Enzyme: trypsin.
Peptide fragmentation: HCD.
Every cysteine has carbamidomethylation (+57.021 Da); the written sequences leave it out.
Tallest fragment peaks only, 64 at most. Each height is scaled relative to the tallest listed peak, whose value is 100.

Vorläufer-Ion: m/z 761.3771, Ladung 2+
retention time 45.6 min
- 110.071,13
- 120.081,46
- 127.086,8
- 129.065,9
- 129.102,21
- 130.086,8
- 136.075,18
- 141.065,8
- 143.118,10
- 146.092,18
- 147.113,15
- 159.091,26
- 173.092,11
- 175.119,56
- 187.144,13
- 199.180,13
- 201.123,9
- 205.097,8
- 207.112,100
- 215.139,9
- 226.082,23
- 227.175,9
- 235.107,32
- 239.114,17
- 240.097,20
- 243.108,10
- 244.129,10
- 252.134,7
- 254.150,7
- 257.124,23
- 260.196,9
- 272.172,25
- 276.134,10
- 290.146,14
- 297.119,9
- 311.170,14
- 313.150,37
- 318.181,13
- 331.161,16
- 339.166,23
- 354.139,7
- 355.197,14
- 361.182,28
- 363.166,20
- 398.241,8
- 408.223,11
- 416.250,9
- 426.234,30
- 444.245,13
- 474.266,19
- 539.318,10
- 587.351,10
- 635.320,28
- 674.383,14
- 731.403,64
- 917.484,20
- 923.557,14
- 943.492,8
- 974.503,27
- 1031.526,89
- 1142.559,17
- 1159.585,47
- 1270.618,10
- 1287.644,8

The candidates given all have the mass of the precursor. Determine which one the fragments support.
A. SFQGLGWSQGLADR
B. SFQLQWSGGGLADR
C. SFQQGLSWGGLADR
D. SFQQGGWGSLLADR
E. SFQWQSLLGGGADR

D fits best.

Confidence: 0.99
Assignments:
175.119,y1+
290.146,y2+
361.182,y3+
474.266,y4+
587.351,y5+
674.383,y6+
731.403,y7+
917.484,y8+
974.503,y9+
1031.526,y10+
1159.585,y11+
1287.644,y12+
235.107,b2+
363.166,b3+
1142.559,y11-NH3+
1270.618,y12-NH3+
635.320,y12-H2O++
207.112,a2+
199.180,int. LL-CO
201.123,int. SL
227.175,int. LL
243.108,int. QGG
257.124,int. QQ
276.134,int. FQ
120.081,immonium F
159.091,immonium W